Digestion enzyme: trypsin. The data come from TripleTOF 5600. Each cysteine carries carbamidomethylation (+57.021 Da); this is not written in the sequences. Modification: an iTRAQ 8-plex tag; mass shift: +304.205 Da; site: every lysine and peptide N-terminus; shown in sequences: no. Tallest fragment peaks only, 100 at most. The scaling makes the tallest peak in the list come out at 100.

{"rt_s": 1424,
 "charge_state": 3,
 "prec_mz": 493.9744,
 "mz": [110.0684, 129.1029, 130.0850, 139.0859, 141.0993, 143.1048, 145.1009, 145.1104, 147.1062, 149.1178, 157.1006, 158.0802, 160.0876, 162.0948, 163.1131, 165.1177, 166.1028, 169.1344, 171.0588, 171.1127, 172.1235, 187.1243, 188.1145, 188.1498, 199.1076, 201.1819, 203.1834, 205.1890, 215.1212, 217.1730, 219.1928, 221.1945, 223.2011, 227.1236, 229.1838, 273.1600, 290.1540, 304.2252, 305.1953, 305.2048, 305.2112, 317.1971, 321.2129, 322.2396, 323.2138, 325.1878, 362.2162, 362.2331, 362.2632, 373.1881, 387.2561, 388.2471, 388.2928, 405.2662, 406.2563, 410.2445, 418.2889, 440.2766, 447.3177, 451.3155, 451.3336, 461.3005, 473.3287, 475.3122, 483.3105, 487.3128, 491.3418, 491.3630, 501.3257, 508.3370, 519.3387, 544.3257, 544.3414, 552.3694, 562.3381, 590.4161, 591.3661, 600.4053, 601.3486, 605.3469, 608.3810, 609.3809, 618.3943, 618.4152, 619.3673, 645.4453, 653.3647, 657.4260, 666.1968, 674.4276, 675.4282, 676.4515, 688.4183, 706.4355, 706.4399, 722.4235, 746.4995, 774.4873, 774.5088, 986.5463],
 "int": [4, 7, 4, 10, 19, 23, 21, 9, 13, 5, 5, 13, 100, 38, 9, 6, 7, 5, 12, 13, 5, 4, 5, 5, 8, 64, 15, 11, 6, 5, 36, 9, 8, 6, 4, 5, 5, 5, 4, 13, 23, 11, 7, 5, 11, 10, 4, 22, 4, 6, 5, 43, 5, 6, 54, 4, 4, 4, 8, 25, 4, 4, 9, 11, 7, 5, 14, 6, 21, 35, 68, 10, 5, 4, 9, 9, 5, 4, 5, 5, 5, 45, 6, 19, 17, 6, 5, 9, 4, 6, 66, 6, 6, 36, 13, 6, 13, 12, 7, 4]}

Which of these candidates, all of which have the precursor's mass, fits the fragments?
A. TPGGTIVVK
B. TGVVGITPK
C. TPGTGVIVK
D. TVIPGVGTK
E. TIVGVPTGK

It is E, TIVGVPTGK.

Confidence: 0.90
Fragment annotation: 305.20 y3 2+; 305.21 tag ion; 406.26 b1; 451.32 y1; 491.34 a2; 501.33 b2-H2O; 508.34 y2; 519.34 b2; 590.42 a3; 591.37 y3-H2O; 600.41 b3-H2O; 609.38 y3; 618.42 b3; 657.43 b4-H2O; 675.43 b4; 688.42 y4-H2O; 706.44 y4; 746.50 a5; 774.51 b5